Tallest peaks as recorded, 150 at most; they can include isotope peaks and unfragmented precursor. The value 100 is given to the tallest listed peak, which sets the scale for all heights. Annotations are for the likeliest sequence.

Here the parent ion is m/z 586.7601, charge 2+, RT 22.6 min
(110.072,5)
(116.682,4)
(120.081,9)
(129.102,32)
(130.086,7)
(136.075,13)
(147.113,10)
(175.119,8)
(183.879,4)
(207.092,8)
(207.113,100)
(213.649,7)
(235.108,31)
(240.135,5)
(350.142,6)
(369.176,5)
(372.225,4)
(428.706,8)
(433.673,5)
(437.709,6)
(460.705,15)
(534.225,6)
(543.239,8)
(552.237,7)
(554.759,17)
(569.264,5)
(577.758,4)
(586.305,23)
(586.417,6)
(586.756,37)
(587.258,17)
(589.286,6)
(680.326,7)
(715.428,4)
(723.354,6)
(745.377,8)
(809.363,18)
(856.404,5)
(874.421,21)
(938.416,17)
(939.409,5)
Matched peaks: F immonium = 120.081, y1-H2O = 129.102, y1-NH3 = 130.086, y1 = 147.113, a2 = 207.113, b2 = 235.108, y7-H2O++ = 460.705, y4-H2O = 534.225, y8++ = 543.239, y4 = 552.237, prec-CH4SO++ = 554.759, prec-H2O++ = 577.758, y5 = 680.326, y6-CH4SO = 745.377, y6 = 809.363, y7-CH4SO = 874.421, y7 = 938.416
Best candidate: SFEEKEM(ox)EK (confidence 0.99)
PTMs: oxidation on M7 | Chemical formula: C49H77N11O20S | Monoisotopic mass: 1171.5067 Da | Matched intensity: 61% | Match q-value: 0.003 | Neutral mass: 1171.506 Da

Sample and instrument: The sample derives from Mus musculus. Experimental condition: genotype: wild type; material: heart; extract: integral membrane fraction (carbonate-extracted); time: adult. Digested with trypsin.